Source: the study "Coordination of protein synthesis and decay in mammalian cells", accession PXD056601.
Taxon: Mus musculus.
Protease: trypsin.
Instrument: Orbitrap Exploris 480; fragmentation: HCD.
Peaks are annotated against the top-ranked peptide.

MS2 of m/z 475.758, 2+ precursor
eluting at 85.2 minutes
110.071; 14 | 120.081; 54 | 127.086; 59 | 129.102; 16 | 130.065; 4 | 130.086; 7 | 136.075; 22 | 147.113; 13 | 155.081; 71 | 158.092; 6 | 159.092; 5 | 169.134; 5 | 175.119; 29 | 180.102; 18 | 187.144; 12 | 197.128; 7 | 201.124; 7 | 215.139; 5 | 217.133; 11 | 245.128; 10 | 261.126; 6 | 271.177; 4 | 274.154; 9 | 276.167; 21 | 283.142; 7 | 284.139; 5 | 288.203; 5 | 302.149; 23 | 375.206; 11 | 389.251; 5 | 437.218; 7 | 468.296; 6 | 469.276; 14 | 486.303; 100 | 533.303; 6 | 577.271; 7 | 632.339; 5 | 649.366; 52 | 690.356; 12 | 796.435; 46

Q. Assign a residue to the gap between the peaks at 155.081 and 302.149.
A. Observed difference: 147.068. Matching residue: phenylalanine (F). Residue mass: 147.068.

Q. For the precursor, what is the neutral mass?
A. 949.501 Da, where the mass equals 2 times (m/z − 1.00728).

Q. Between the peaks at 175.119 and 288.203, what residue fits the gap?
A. Gap of 113.084 observed, consistent with residue mass 113.084 for leucine or isoleucine (L/I).

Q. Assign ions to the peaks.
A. 120.081 -> F immonium, 127.086 -> a(2), 136.075 -> Y immonium, 155.081 -> b(2), 158.092 -> y(1)-NH3, 175.119 -> y(1), 187.144 -> int. TL-CO, 197.128 -> int. TL-H2O, 215.139 -> int. TL, 217.133 -> int. PF-CO, 245.128 -> int. PF, 271.177 -> y(2)-NH3, 274.154 -> a(3), 284.139 -> b(3)-H2O, 288.203 -> y(2), 302.149 -> b(3), 389.251 -> y(3), 468.296 -> y(4)-H2O, 469.276 -> y(4)-NH3, 486.303 -> y(4), 632.339 -> y(5)-NH3, 649.366 -> y(5), 796.435 -> y(6)

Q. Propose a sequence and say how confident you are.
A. GPFYPTLR 99%

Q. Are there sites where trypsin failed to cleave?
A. Zero missed sites.

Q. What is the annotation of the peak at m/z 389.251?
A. m/z 389.251 is labelled y(3), which refers to the last 3 residues (TLR), charge 1+.